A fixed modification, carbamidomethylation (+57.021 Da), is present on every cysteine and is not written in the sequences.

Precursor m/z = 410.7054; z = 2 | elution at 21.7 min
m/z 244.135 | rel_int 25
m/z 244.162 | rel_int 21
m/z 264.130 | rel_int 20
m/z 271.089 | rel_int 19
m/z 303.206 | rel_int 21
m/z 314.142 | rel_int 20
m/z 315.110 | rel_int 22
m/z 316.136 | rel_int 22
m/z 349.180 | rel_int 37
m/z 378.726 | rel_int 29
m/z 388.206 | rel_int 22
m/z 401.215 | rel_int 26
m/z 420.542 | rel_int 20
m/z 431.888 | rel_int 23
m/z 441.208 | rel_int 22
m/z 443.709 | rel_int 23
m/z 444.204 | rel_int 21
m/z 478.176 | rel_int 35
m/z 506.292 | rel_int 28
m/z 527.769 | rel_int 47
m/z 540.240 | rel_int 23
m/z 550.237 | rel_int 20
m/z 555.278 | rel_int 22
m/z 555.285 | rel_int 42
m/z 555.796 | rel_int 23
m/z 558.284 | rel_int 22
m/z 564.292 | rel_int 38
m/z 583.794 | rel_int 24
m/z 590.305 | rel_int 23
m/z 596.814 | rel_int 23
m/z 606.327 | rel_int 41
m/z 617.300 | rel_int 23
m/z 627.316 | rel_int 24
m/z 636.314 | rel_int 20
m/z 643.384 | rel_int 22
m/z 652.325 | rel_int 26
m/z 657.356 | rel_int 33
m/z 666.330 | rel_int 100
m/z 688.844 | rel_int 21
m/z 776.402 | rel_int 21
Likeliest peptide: GPCYVPK
Confidence: 95%
Alternatives: none found
Formula: C37H57N9O10S | Monoisotopic mass: 819.3949 Da | Error: +1.6 ppm | Bonds covered: 4 of 6 | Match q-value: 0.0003 | Protein: Small ribosomal subunit protein eS6 (rps6e, A0ABY6HRG8) | Position in protein: 88-94 | Species: Candidatus Lokiarchaeum | Precursor neutral mass: 819.396 Da
Fragment assignments: y2 (244.162), b3 (315.110), b4 (478.176), y4 (506.292), y5 (666.330)

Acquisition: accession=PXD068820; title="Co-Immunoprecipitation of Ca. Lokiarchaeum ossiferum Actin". The analysed material came from Candidatus Lokiarchaeum ossiferum. Conditions of this sample: material: formaldehyde-crosslinked cell lysate; treatment: anti-Lokiactin antibody pull-down; extract: immunoprecipitation, on-bead digest. Protease for the digest: trypsin. Recorded on timsTOF HT.